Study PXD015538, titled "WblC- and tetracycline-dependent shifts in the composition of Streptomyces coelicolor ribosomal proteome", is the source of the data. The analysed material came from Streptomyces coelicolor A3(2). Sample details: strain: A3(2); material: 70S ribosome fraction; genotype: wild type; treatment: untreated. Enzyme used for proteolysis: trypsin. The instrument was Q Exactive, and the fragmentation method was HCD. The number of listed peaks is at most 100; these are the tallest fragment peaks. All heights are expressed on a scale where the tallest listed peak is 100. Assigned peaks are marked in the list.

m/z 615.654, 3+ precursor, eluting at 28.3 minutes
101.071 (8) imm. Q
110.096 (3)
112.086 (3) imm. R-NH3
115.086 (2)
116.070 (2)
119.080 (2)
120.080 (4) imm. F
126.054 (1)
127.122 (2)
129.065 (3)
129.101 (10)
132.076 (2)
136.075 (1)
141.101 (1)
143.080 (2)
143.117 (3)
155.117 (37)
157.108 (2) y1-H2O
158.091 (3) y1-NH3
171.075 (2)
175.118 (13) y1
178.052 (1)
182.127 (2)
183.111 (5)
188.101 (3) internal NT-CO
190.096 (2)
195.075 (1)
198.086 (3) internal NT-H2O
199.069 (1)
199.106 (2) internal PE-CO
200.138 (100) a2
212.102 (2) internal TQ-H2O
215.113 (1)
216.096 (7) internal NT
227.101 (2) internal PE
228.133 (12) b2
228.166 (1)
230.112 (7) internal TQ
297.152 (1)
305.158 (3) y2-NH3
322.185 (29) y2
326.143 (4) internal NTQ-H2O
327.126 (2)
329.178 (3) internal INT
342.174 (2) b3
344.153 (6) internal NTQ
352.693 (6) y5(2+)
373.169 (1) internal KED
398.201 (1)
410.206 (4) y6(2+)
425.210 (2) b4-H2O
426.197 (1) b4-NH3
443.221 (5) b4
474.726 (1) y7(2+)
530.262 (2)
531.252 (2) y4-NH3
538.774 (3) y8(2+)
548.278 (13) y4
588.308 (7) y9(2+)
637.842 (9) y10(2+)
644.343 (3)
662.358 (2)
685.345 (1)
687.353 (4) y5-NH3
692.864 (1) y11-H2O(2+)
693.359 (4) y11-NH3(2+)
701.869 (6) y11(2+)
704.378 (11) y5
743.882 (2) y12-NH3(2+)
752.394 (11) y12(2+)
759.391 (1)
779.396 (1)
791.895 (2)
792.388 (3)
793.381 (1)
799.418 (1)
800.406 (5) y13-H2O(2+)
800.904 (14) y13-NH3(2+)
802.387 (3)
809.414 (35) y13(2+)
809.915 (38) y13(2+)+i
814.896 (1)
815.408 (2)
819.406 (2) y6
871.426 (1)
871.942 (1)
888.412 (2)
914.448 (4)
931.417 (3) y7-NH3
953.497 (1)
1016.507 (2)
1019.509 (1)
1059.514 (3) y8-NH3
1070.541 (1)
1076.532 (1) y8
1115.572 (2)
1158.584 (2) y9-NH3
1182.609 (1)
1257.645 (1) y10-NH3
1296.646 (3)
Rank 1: [+57.0215]-GINTQVVKEDRPEFR, 70% or something else, 30%
Precursor neutral mass: 1843.940 Da